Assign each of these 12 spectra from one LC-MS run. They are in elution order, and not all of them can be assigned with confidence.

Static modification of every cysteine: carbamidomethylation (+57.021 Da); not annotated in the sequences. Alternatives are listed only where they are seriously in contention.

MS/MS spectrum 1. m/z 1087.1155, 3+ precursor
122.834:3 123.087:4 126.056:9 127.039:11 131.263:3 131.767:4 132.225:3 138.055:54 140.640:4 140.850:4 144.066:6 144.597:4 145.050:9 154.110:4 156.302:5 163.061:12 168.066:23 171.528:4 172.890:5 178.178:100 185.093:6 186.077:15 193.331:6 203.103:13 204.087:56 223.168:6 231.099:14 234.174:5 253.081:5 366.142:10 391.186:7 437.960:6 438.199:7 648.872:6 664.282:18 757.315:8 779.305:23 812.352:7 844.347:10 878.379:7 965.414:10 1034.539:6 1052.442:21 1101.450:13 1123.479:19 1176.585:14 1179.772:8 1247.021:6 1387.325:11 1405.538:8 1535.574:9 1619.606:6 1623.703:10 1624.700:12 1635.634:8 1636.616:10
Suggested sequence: TETSSNHSQESGCETPSSTQASSVN[Deamidated]GTDDEK with an M+1 precursor [90%]
Calculated mass: 3257.3022 Da
Protein: Homer protein homolog 2 (Homer2, Q9QWW1)
Assignments:
122.834 3 ?
123.087 4 ?
126.056 9 ?
127.039 11 ?
131.263 3 ?
131.767 4 ?
132.225 3 ?
138.055 54 ?
140.640 4 ?
140.850 4 ?
144.066 6 ?
144.597 4 ?
145.050 9 ?
154.110 4 ?
156.302 5 ?
163.061 12 ?
168.066 23 ?
171.528 4 ?
172.890 5 ?
178.178 100 ?
185.093 6 ?
186.077 15 ?
193.331 6 ?
203.103 13 a2+
204.087 56 ?
223.168 6 ?
231.099 14 b2+
234.174 5 ?
253.081 5 ?
366.142 10 ?
391.186 7 y3+
437.960 6 ?
438.199 7 ?
648.872 6 ?
664.282 18 y6+
757.315 8 b7+
779.305 23 y7+
812.352 7 y16++
844.347 10 b8+
878.379 7 y8+
965.414 10 y9+
1034.539 6 ?
1052.442 21 y10+
1101.450 13 b10+
1123.479 19 y11+
1176.585 14 ?
1179.772 8 ?
1247.021 6 ?
1387.325 11 ?
1405.538 8 b13+
1535.574 9 ?
1619.606 6 ?
1623.703 10 y16+
1624.700 12 y16+ isotope
1635.634 8 b15+
1636.616 10 ?

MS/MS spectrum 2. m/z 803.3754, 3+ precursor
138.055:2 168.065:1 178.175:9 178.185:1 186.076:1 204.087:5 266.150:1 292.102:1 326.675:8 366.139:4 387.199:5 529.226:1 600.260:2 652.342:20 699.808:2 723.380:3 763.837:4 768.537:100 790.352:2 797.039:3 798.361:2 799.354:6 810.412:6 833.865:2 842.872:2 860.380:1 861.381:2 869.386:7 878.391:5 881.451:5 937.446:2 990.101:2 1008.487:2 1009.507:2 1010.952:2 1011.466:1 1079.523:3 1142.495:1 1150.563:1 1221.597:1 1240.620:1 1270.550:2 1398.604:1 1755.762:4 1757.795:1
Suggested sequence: VSHVCSQ[Deamidated]TNGAGAQQASAPPAPDR with an M+1 precursor [90%]
Calculated mass: 2406.0982 Da
Protein: Leucine-rich repeat and fibronectin type III domain-containing protein 1 (Lrfn1, Q2WF71)
Assignments:
138.055 2 ?
168.065 1 ?
178.175 9 ?
178.185 1 ?
186.076 1 ?
204.087 5 ?
266.150 1 internal-APP
292.102 1 ?
326.675 8 y6++
366.139 4 ?
387.199 5 y3+
529.226 1 ?
600.260 2 b12++
652.342 20 y6+
699.808 2 b14++
723.380 3 y7+
763.837 4 b15++
768.537 100 ?
790.352 2 b16-H2O++
797.039 3 precursor-H2O+++
798.361 2 ?
799.354 6 ?
810.412 6 y8+
833.865 2 b17-H2O++
842.872 2 b17++
860.380 1 ?
861.381 2 ?
869.386 7 b18-H2O++
878.391 5 b18++
881.451 5 y9+
937.446 2 ?
990.101 2 ?
1008.487 2 ?
1009.507 2 y10+
1010.952 2 ?
1011.466 1 ?
1079.523 3 ?
1142.495 1 b11+
1150.563 1 ?
1221.597 1 ?
1240.620 1 ?
1270.550 2 b13+
1398.604 1 b14+
1755.762 4 b18+
1757.795 1 ?

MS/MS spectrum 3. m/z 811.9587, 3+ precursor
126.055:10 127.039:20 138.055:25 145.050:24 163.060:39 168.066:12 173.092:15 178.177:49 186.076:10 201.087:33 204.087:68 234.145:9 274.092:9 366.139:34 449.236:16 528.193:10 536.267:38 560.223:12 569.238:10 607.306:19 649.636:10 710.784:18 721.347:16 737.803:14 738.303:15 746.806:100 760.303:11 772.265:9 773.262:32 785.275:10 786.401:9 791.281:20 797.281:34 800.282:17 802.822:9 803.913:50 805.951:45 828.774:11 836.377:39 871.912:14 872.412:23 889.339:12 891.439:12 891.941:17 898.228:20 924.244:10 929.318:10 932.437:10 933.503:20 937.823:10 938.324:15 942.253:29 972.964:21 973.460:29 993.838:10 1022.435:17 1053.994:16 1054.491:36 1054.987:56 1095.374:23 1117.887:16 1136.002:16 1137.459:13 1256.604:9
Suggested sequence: AETEEAEEPEEDGEDNASGSASK + an iron(III) ion in place of three protons (+52.911 Da) (site open) [90%]
Protein: Microtubule-associated protein 1B (Map1b, P14873)
Assignments:
126.055 10 ?
127.039 20 ?
138.055 25 ?
145.050 24 ?
163.060 39 ?
168.066 12 ?
173.092 15 a2+
178.177 49 ?
186.076 10 ?
201.087 33 b2+
204.087 68 ?
234.145 9 y2+
274.092 9 ?
366.139 34 ?
449.236 16 y5+
528.193 10 internal-PEEDG
536.267 38 y6+
560.223 12 b5+
569.238 10 y12++
607.306 19 y7+
649.636 10 ?
710.784 18 ?
721.347 16 y8+
737.803 14 y15-H2O++
738.303 15 y15-H2O++ isotope
746.806 100 y15++
760.303 11 b7+
772.265 9 ?
773.262 32 ?
785.275 10 ?
786.401 9 ?
791.281 20 ?
797.281 34 ?
800.282 17 ?
802.822 9 ?
803.913 50 ?
805.951 45 precursor-H2O+++
828.774 11 y16-H2O++
836.377 39 y9+
871.912 14 ?
872.412 23 ?
889.339 12 ?
891.439 12 ?
891.941 17 ?
898.228 20 ?
924.244 10 b8-H2O+
929.318 10 y18-NH3++
932.437 10 ?
933.503 20 ?
937.823 10 y18++
938.324 15 y18++ isotope
942.253 29 b8+
972.964 21 ?
973.460 29 ?
993.838 10 y19-NH3++
1022.435 17 y11+
1053.994 16 ?
1054.491 36 ?
1054.987 56 ?
1095.374 23 ?
1117.887 16 ?
1136.002 16 ?
1137.459 13 y12+
1256.604 9 ?

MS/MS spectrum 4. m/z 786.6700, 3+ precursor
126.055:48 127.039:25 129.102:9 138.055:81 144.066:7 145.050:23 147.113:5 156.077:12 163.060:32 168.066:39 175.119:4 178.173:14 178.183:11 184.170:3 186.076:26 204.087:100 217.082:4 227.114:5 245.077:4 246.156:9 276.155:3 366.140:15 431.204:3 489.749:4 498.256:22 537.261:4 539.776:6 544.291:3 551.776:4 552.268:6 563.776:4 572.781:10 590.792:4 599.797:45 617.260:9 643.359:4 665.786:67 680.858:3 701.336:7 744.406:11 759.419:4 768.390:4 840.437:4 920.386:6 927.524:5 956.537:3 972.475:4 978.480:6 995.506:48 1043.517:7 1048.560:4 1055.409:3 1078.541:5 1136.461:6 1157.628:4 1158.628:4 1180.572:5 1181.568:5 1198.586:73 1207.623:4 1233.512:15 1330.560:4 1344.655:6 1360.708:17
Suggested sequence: unassigned

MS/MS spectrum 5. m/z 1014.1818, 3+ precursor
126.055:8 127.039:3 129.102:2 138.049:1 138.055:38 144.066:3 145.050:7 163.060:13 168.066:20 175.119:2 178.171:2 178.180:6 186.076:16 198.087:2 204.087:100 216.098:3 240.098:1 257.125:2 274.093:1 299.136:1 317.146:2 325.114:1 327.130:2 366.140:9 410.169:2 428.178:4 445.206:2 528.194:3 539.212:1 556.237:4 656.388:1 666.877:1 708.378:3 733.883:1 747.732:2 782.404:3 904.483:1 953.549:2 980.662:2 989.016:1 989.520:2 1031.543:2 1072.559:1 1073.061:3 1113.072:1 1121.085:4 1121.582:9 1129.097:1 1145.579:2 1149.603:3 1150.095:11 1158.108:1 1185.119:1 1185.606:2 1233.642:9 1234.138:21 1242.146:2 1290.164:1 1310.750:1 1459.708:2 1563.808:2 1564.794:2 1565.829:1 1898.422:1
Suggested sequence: QTSQQPAGPPAQ[Deamidated]QRPPPQGGPPQPGPGPQR with an M+1 precursor [80%]
Assignments:
126.055 8 ?
127.039 3 ?
129.102 2 ?
138.049 1 ?
138.055 38 ?
144.066 3 ?
145.050 7 ?
163.060 13 ?
168.066 20 ?
175.119 2 y1+
178.171 2 ?
178.180 6 ?
186.076 16 ?
198.087 2 ?
204.087 100 ?
216.098 3 ?
240.098 1 ?
257.125 2 ?
274.093 1 ?
299.136 1 b3-H2O+
317.146 2 b3+
325.114 1 ?
327.130 2 ?
366.140 9 ?
410.169 2 ?
428.178 4 b4-NH3+
445.206 2 b4+
528.194 3 ?
539.212 1 ?
556.237 4 b5-NH3+
656.388 1 ?
666.877 1 ?
708.378 3 y7+
733.883 1 y15++
747.732 2 ?
782.404 3 y16++
904.483 1 ?
953.549 2 ?
980.662 2 ?
989.016 1 y19++
989.520 2 y19++ isotope
1031.543 2 ?
1072.559 1 ?
1073.061 3 y21++
1113.072 1 y22-NH3++
1121.085 4 ?
1121.582 9 y22++
1129.097 1 ?
1145.579 2 ?
1149.603 3 ?
1150.095 11 y23++
1158.108 1 ?
1185.119 1 ?
1185.606 2 y24++
1233.642 9 ?
1234.138 21 y25++
1242.146 2 ?
1290.164 1 ?
1310.750 1 ?
1459.708 2 b14-NH3+
1563.808 2 y16+
1564.794 2 ?
1565.829 1 ?
1898.422 1 ?

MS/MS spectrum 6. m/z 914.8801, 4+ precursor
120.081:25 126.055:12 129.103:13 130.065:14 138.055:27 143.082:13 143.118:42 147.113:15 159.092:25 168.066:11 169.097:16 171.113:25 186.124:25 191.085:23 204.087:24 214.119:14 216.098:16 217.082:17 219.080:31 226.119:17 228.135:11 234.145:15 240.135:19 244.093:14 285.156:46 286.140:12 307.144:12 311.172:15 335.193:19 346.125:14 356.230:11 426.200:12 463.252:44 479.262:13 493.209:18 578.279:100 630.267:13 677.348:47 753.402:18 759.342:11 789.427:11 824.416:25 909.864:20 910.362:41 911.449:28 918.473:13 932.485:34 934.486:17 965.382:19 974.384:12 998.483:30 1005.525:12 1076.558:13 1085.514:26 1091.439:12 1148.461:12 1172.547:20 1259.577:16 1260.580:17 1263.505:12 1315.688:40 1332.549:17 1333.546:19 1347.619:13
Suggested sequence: AVNVSEESEWTENSFQGGQ[Deamidated]EDGGDDKETHGECK [45%]; AVNVSEESEWTENSFQ[Deamidated]GGQEDGGDDKETHGECK [40%]
The site of the modification is ambiguous.
Protein: Protein phosphatase 1E (Ppm1e, Q80TL0)
Assignments for the first candidate:
120.081 25 imm(F)
126.055 12 ?
129.103 13 y1-H2O+
130.065 14 ?
138.055 27 ?
143.082 13 ?
143.118 42 a2+
147.113 15 y1+
159.092 25 imm(W)
168.066 11 ?
169.097 16 ?
171.113 25 b2+
186.124 25 ?
191.085 23 ?
204.087 24 ?
214.119 14 ?
216.098 16 ?
217.082 17 ?
219.080 31 ?
226.119 17 ?
228.135 11 ?
234.145 15 ?
240.135 19 ?
244.093 14 internal-GGQ[Deamidated]
285.156 46 b3+
286.140 12 ?
307.144 12 y2+
311.172 15 ?
335.193 19 ?
346.125 14 internal-SEE
356.230 11 ?
426.200 12 ?
463.252 44 ?
479.262 13 ?
493.209 18 y4+
578.279 100 ?
630.267 13 y5+
677.348 47 ?
753.402 18 ?
759.342 11 ?
789.427 11 ?
824.416 25 ?
909.864 20 ?
910.362 41 y17++
911.449 28 ?
918.473 13 ?
932.485 34 ?
934.486 17 ?
965.382 19 y18-H2O++
974.384 12 y18++
998.483 30 ?
1005.525 12 ?
1076.558 13 ?
1085.514 26 ?
1091.439 12 y20++
1148.461 12 y21++
1172.547 20 ?
1259.577 16 ?
1260.580 17 ?
1263.505 12 y23++
1315.688 40 ?
1332.549 17 y12+
1333.546 19 y12+ isotope
1347.619 13 ?

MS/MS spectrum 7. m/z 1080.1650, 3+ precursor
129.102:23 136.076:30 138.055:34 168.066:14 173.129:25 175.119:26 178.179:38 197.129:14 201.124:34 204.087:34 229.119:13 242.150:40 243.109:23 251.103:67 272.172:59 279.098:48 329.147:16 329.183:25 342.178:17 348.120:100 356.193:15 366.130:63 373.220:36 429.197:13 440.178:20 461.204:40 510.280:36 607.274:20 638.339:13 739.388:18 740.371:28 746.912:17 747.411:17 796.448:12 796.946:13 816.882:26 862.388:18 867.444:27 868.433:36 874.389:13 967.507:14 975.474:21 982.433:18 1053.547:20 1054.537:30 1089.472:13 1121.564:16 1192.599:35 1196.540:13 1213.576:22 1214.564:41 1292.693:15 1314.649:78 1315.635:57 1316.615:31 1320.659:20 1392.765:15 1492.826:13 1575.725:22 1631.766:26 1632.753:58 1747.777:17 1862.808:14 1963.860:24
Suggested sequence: DYSLQIQNVDVTDDGPYTCSVQ[Deamidated]TQHTPR [90%]
Calculated mass: 3237.4521 Da
Assignments:
129.102 23 ?
136.076 30 imm(Y)
138.055 34 ?
168.066 14 ?
173.129 25 internal-SL-CO
175.119 26 y1+
178.179 38 ?
197.129 14 ?
201.124 34 internal-SL
204.087 34 ?
229.119 13 internal-VQ[Deamidated]
242.150 40 internal-LQ
243.109 23 internal-QN
251.103 67 a2+
272.172 59 y2+
279.098 48 b2+
329.147 16 internal-NVD
329.183 25 internal-SLQ
342.178 17 internal-QNV
348.120 100 b3-H2O+
356.193 15 y3-NH3+
366.130 63 b3+
373.220 36 y3+
429.197 13 ?
440.178 20 ?
461.204 40 b4-H2O+
510.280 36 y4+
607.274 20 b5+
638.339 13 y5+
739.388 18 y6+
740.371 28 ?
746.912 17 ?
747.411 17 ?
796.448 12 ?
796.946 13 ?
816.882 26 y14++
862.388 18 ?
867.444 27 ?
868.433 36 y7+
874.389 13 y15++
967.507 14 y8+
975.474 21 ?
982.433 18 y17++
1053.547 20 ?
1054.537 30 y9+
1089.472 13 y19++
1121.564 16 ?
1192.599 35 ?
1196.540 13 y10-H2O+
1213.576 22 ?
1214.564 41 y10+
1292.693 15 ?
1314.649 78 ?
1315.635 57 ?
1316.615 31 y23++
1320.659 20 ?
1392.765 15 ?
1492.826 13 ?
1575.725 22 y13+
1631.766 26 ?
1632.753 58 y14+
1747.777 17 y15+
1862.808 14 y16+
1963.860 24 y17+

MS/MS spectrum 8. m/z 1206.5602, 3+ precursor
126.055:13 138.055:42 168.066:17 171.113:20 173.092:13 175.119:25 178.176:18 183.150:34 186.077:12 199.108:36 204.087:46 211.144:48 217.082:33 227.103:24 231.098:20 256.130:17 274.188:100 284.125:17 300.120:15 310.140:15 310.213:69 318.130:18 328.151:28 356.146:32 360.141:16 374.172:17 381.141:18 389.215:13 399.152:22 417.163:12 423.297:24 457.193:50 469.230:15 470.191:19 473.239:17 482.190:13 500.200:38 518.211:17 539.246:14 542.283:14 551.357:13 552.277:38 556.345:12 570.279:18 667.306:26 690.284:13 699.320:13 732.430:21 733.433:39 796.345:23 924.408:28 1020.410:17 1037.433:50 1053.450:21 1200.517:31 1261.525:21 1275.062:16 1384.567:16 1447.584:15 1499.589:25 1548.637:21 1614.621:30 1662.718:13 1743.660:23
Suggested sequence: EATDTPIVIQPASATETTQ[Deamidated]LTADSHPSYHTDGFN with an M+1 precursor [45%]; EATDTPIVIQ[Deamidated]PASATETTQ[Deamidated]LTADSHPSYHTDGFN [5%]
Deamidation and a 13C precursor both add about 1 Da.
Assignments for the first candidate:
126.055 13 ?
138.055 42 ?
168.066 17 ?
171.113 20 ?
173.092 13 a2+
175.119 25 ?
178.176 18 ?
183.150 34 ?
186.077 12 ?
199.108 36 ?
204.087 46 ?
211.144 48 ?
217.082 33 ?
227.103 24 ?
231.098 20 ?
256.130 17 ?
274.188 100 ?
284.125 17 b3-H2O+
300.120 15 ?
310.140 15 ?
310.213 69 ?
318.130 18 ?
328.151 28 ?
356.146 32 ?
360.141 16 ?
374.172 17 ?
381.141 18 ?
389.215 13 ?
399.152 22 b4-H2O+
417.163 12 b4+
423.297 24 ?
457.193 50 ?
469.230 15 ?
470.191 19 ?
473.239 17 ?
482.190 13 ?
500.200 38 b5-H2O+
518.211 17 b5+
539.246 14 ?
542.283 14 ?
551.357 13 ?
552.277 38 ?
556.345 12 ?
570.279 18 ?
667.306 26 ?
690.284 13 y6+
699.320 13 ?
732.430 21 ?
733.433 39 ?
796.345 23 ?
924.408 28 ?
1020.410 17 y9-NH3+
1037.433 50 y9+
1053.450 21 ?
1200.517 31 ?
1261.525 21 y11+
1275.062 16 y24++
1384.567 16 ?
1447.584 15 y13+
1499.589 25 ?
1548.637 21 y14+
1614.621 30 ?
1662.718 13 ?
1743.660 23 ?

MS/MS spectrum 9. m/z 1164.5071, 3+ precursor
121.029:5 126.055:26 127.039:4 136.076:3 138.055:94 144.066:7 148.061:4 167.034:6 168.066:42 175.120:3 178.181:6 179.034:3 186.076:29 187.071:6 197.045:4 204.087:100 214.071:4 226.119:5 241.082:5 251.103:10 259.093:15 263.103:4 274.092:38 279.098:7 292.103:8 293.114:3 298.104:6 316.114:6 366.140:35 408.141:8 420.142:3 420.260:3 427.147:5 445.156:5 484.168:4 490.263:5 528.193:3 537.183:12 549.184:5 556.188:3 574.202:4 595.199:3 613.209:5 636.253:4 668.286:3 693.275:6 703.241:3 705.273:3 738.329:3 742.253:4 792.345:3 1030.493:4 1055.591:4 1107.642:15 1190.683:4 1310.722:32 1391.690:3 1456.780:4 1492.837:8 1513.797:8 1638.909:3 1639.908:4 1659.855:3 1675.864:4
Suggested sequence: EEEGGEEEEAEGGEEETKSPPAEEAASPEKEAK with an M+3 precursor [55%]
Assignments:
121.029 5 ?
126.055 26 ?
127.039 4 ?
136.076 3 ?
138.055 94 ?
144.066 7 ?
148.061 4 ?
167.034 6 ?
168.066 42 ?
175.120 3 ?
178.181 6 ?
179.034 3 ?
186.076 29 ?
187.071 6 ?
197.045 4 ?
204.087 100 ?
214.071 4 ?
226.119 5 ?
241.082 5 b2-H2O+
251.103 10 ?
259.093 15 b2+
263.103 4 ?
274.092 38 ?
279.098 7 ?
292.103 8 ?
293.114 3 ?
298.104 6 ?
316.114 6 ?
366.140 35 ?
408.141 8 ?
420.142 3 ?
420.260 3 ?
427.147 5 b4-H2O+
445.156 5 b4+
484.168 4 b5-H2O+
490.263 5 ?
528.193 3 ?
537.183 12 ?
549.184 5 ?
556.188 3 ?
574.202 4 ?
595.199 3 ?
613.209 5 b6-H2O+
636.253 4 ?
668.286 3 ?
693.275 6 ?
703.241 3 ?
705.273 3 ?
738.329 3 ?
742.253 4 b7-H2O+
792.345 3 ?
1030.493 4 ?
1055.591 4 ?
1107.642 15 ?
1190.683 4 ?
1310.722 32 ?
1391.690 3 ?
1456.780 4 ?
1492.837 8 ?
1513.797 8 ?
1638.909 3 ?
1639.908 4 ?
1659.855 3 ?
1675.864 4 ?

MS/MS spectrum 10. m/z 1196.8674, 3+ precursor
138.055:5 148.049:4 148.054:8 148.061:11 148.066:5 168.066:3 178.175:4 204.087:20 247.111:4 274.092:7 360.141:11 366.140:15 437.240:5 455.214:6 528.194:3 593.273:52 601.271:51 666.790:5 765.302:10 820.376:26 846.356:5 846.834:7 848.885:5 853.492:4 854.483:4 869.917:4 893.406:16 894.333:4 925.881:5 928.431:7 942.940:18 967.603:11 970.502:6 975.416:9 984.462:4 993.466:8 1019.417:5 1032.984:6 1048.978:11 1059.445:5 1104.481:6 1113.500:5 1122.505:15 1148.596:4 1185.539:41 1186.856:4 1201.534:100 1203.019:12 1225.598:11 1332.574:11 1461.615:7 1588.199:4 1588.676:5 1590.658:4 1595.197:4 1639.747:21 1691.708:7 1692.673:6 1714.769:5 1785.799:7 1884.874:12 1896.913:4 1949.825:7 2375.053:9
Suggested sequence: LGLGIDEDEVTAEEPSAAVPDEIPPLEGDEDASR with an iron(III) ion in place of three protons (+52.911 Da); the site is not settled [40%]
Assignments:
138.055 5 ?
148.049 4 ?
148.054 8 ?
148.061 11 ?
148.066 5 ?
168.066 3 ?
178.175 4 ?
204.087 20 ?
247.111 4 ?
274.092 7 ?
360.141 11 ?
366.140 15 ?
437.240 5 internal-EIPP
455.214 6 internal-PDEI
528.194 3 ?
593.273 52 y11++
601.271 51 ?
666.790 5 ?
765.302 10 ?
820.376 26 y15++
846.356 5 ?
846.834 7 ?
848.885 5 ?
853.492 4 ?
854.483 4 ?
869.917 4 y16++
893.406 16 ?
894.333 4 ?
925.881 5 ?
928.431 7 ?
942.940 18 ?
967.603 11 ?
970.502 6 ?
975.416 9 ?
984.462 4 y19++
993.466 8 ?
1019.417 5 ?
1032.984 6 y20++
1048.978 11 ?
1059.445 5 ?
1104.481 6 ?
1113.500 5 ?
1122.505 15 ?
1148.596 4 ?
1185.539 41 y11+
1186.856 4 ?
1201.534 100 ?
1203.019 12 ?
1225.598 11 ?
1332.574 11 ?
1461.615 7 ?
1588.199 4 ?
1588.676 5 ?
1590.658 4 ?
1595.197 4 ?
1639.747 21 y15+
1691.708 7 ?
1692.673 6 ?
1714.769 5 ?
1785.799 7 ?
1884.874 12 ?
1896.913 4 ?
1949.825 7 b19+
2375.053 9 ?

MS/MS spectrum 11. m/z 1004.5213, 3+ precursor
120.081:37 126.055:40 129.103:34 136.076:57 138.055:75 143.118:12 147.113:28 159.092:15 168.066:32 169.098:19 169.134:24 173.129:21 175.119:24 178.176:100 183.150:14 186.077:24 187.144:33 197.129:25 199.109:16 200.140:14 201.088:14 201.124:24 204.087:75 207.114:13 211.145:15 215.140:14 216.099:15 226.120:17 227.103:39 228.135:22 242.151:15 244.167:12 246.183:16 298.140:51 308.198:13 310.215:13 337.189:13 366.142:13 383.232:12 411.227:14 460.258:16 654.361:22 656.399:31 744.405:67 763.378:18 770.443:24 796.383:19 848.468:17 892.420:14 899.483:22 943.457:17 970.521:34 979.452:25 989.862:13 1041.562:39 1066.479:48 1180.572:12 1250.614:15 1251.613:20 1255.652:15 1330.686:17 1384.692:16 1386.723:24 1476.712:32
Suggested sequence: SFQGPVLIGSAQGGVN[Deamidated]IEDVAAENPEAIVK with an M+1 precursor [70%]; SFQGPVLIGSAQ[Deamidated]GGVNIEDVAAENPEAIVK with an M+1 precursor [15%]
Protein: Succinate--CoA ligase [ADP-forming] subunit beta, mitochondrial (Sucla2, Q9Z2I9)
Assignments for the first candidate:
120.081 37 imm(F)
126.055 40 ?
129.103 34 y1-H2O+
136.076 57 ?
138.055 75 ?
143.118 12 ?
147.113 28 y1+
159.092 15 ?
168.066 32 ?
169.098 19 ?
169.134 24 ?
173.129 21 ?
175.119 24 ?
178.176 100 ?
183.150 14 ?
186.077 24 ?
187.144 33 ?
197.129 25 ?
199.109 16 ?
200.140 14 ?
201.088 14 ?
201.124 24 ?
204.087 75 ?
207.114 13 a2+
211.145 15 ?
215.140 14 ?
216.099 15 ?
226.120 17 ?
227.103 39 ?
228.135 22 ?
242.151 15 ?
244.167 12 ?
246.183 16 y2+
298.140 51 ?
308.198 13 ?
310.215 13 ?
337.189 13 ?
366.142 13 ?
383.232 12 ?
411.227 14 ?
460.258 16 ?
654.361 22 ?
656.399 31 y6+
744.405 67 ?
763.378 18 ?
770.443 24 y7+
796.383 19 ?
848.468 17 ?
892.420 14 ?
899.483 22 ?
943.457 17 ?
970.521 34 y9+
979.452 25 ?
989.862 13 ?
1041.562 39 y10+
1066.479 48 ?
1180.572 12 ?
1250.614 15 ?
1251.613 20 ?
1255.652 15 y12+
1330.686 17 ?
1384.692 16 y13+
1386.723 24 ?
1476.712 32 ?

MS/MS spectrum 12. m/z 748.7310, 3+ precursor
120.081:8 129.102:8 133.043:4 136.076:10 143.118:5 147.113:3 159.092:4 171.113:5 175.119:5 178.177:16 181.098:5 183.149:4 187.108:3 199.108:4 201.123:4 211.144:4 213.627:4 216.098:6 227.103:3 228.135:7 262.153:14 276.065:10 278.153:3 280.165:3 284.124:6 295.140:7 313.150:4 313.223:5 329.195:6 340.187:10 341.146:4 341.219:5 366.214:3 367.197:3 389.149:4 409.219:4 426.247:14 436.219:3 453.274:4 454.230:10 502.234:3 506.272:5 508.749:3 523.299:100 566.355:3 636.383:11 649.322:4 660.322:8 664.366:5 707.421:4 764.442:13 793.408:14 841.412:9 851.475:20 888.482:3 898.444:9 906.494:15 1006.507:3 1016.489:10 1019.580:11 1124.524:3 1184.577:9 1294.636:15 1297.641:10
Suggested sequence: IGPGEPLELLCN[Deamidated]VSGALPPPGR [95%]
Calculated mass: 2243.1620 Da
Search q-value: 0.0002
Protein: Immunoglobulin superfamily member 8 (Igsf8, Q8R366)
Assignments:
120.081 8 ?
129.102 8 ?
133.043 4 imm(C(cam))
136.076 10 ?
143.118 5 a2+
147.113 3 ?
159.092 4 ?
171.113 5 b2+
175.119 5 y1+
178.177 16 ?
181.098 5 ?
183.149 4 internal-PL-CO
187.108 3 internal-VS
199.108 4 internal-EP-CO
201.123 4 ?
211.144 4 internal-PL
213.627 4 y4++
216.098 6 internal-SGA
227.103 3 internal-EP
228.135 7 ?
262.153 14 y5++
276.065 10 internal-CN[Deamidated]
278.153 3 ?
280.165 3 ?
284.124 6 internal-PGE
295.140 7 ?
313.150 4 ?
313.223 5 ?
329.195 6 y3+
340.187 10 internal-EPL
341.146 4 internal-GPGE
341.219 5 ?
366.214 3 ?
367.197 3 ?
389.149 4 internal-LCN[Deamidated]
409.219 4 y4-NH3+
426.247 14 y4+
436.219 3 b5-H2O+
453.274 4 internal-PLEL
454.230 10 b5+
502.234 3 internal-LLCN[Deamidated]
506.272 5 y5-NH3+
508.749 3 ?
523.299 100 y5+
566.355 3 internal-PLELL
636.383 11 y6+
649.322 4 ?
660.322 8 ?
664.366 5 b7+
707.421 4 y7+
764.442 13 y8+
793.408 14 b8+
841.412 9 ?
851.475 20 y9+
888.482 3 b9-H2O+
898.444 9 ?
906.494 15 b9+
1006.507 3 ?
1016.489 10 ?
1019.580 11 b10+
1124.524 3 ?
1184.577 9 ?
1294.636 15 b12+
1297.641 10 ?

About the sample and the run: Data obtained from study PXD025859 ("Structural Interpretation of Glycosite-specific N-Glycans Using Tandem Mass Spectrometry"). Sample conditions: organism: Mus musculus; material: brain; treatment: hexosaminidase. Enzyme: trypsin. MS2 spectra: HCD, acquired on Orbitrap Fusion Lumos.